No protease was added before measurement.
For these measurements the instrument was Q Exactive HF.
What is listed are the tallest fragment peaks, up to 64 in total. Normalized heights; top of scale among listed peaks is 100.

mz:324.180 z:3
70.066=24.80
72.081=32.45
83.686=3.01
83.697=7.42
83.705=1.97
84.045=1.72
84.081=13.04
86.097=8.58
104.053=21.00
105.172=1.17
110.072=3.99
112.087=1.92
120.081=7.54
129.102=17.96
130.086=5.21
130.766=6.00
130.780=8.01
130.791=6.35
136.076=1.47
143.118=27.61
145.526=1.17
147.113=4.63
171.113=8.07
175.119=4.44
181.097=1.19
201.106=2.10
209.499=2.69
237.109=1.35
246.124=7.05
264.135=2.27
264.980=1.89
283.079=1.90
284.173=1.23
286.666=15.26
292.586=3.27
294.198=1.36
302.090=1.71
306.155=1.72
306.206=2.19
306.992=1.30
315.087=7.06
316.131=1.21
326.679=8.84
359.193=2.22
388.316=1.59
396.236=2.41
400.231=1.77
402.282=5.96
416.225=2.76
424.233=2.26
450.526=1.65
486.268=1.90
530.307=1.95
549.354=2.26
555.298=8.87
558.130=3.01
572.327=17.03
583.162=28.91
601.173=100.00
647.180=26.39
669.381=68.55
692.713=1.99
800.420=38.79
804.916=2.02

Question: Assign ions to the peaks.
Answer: 175.119 = y1 | 572.327 = y5 | 286.666 = y5^2+ | 669.381 = y6 | 800.420 = y7 | 171.113 = b2 | 555.298 = y5-NH3 | 326.679 = y6-NH3^2+ | 143.118 = a2 | 70.066 = P immonium | 72.081 = V immonium | 104.053 = M immonium | 112.087 = R-NH3 immonium

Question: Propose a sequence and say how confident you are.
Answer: AVMPPGRSR, probability 95%

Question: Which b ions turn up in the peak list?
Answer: b2.

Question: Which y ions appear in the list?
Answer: y1, y5, y6 and y7.